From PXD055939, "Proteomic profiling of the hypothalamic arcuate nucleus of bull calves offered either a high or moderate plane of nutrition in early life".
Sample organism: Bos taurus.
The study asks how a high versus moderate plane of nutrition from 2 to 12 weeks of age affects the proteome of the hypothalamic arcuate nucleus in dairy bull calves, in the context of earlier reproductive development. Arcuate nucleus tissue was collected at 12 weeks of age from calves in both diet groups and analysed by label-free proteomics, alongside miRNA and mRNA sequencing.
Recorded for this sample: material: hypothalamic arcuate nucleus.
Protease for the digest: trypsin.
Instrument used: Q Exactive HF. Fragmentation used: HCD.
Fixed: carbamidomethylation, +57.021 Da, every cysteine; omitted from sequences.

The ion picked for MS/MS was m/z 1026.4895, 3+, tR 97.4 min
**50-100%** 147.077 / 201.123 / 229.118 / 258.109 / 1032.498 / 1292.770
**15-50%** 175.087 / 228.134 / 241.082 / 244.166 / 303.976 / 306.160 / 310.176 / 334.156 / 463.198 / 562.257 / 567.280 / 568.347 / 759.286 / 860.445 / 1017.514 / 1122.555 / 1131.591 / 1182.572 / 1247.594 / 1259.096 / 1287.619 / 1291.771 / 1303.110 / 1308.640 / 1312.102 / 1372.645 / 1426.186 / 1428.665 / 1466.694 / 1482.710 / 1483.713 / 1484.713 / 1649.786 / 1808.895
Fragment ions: 147.077 = y1, 562.257 = y5, 229.118 = b2, 258.109 = y2-H2O, 1303.110 = y22-NH3^2, 310.176 = b3-H2O, 567.280 = b5-H2O, 201.123 = a2
Match: EVVQELIDEYHAATRPDYISWGTQEQ (prob. 60%)